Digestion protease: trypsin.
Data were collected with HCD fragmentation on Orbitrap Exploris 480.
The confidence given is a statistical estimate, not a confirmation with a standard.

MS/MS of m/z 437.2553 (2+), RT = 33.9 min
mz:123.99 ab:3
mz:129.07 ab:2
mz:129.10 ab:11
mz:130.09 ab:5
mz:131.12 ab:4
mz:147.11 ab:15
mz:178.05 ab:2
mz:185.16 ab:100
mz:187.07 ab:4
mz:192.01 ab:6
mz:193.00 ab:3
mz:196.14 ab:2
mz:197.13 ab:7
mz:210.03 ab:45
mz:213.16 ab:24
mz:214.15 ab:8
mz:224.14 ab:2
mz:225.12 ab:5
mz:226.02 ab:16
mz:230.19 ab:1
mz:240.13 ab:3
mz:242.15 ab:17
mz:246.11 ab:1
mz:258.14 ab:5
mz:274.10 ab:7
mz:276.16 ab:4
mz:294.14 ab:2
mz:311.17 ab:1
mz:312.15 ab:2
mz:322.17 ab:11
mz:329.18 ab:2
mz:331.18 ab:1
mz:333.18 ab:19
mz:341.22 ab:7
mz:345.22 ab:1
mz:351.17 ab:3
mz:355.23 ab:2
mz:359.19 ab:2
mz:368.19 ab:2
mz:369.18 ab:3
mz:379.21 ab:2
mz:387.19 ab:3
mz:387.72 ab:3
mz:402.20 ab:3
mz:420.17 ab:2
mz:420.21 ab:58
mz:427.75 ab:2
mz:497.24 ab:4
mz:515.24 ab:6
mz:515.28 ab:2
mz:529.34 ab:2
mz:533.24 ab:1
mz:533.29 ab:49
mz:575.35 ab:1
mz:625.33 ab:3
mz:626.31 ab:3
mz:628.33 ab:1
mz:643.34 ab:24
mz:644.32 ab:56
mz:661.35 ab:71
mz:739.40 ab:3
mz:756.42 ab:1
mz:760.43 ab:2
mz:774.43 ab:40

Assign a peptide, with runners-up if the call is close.
VLQISGEK, very strong

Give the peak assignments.
147.11 is y1, 276.16 is y2, 333.18 is y3, 420.21 is y4, 533.29 is y5, 661.35 is y6, 331.18 is y6^2, 774.43 is y7, 387.72 is y7^2, 213.16 is b2, 341.22 is b3, 129.10 is y1-18, 130.09 is y1-17, 258.14 is y2-18, 402.20 is y4-18, 515.28 is y5-18, 643.34 is y6-18, 644.32 is y6-17, 322.17 is y6-18^2, 756.42 is y7-18, 379.21 is y7-17^2, 185.16 is a2, 187.07 is internal-GE, 214.15 is internal-LQ-28, 242.15 is internal-LQ, 274.10 is internal-SGE, 311.17 is internal-QIS-18, 329.18 is internal-QIS, 355.23 is internal-LQI, 387.19 is internal-ISGE

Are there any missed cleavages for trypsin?
Missed cleavages: none.

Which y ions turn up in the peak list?
y1, y2, y3, y4, y5, y6 and y7.